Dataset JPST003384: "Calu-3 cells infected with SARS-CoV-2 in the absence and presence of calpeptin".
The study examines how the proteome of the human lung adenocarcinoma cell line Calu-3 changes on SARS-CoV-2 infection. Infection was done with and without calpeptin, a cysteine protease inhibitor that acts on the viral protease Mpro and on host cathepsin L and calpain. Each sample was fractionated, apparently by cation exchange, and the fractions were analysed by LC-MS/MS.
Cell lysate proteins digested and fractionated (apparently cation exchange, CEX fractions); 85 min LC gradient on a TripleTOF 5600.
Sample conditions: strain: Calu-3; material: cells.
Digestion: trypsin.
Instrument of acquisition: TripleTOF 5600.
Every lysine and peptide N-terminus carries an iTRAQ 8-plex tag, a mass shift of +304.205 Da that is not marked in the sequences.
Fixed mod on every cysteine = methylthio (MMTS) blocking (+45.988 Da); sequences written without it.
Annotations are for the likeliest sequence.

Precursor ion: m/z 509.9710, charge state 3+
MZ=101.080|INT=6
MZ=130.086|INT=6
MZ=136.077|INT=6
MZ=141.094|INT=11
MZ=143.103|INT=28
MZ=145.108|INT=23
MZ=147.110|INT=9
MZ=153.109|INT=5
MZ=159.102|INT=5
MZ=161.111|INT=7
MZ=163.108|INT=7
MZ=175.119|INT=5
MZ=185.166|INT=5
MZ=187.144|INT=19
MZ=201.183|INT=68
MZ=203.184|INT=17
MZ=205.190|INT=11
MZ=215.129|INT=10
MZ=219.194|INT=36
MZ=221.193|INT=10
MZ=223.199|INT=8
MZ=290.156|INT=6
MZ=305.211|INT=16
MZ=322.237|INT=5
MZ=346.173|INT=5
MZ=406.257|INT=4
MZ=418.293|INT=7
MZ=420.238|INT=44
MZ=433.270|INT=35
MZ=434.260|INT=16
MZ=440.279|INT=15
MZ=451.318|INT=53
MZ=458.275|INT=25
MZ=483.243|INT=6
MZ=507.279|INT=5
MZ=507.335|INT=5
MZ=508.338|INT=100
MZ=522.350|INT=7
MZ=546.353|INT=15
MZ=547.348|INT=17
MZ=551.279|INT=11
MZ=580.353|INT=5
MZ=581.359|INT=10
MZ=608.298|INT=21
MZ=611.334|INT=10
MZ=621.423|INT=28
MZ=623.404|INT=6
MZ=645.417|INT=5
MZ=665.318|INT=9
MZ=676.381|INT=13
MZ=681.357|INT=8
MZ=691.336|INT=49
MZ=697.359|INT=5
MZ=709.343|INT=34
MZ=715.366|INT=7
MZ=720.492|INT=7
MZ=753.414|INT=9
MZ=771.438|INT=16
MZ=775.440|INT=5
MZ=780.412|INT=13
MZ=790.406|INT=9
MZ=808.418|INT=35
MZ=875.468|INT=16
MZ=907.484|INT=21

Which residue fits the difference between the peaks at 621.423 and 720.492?
The observed gap, 99.069, agrees with the residue mass of valine (V), 99.068.

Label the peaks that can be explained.
y1 +K 451.318; y2 +G 508.338; y3 +L 621.423; y4 +V 720.492; b1 +D 420.238; b2 +M 551.279; b3 +G 608.298; b4 +T 709.343; b5 +V 808.418; b6 +V 907.484; b4-H2O 691.336; b5-H2O 790.406; a4 681.357; cleaved tag 305.211

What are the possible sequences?
DMGTVVLGK - almost certain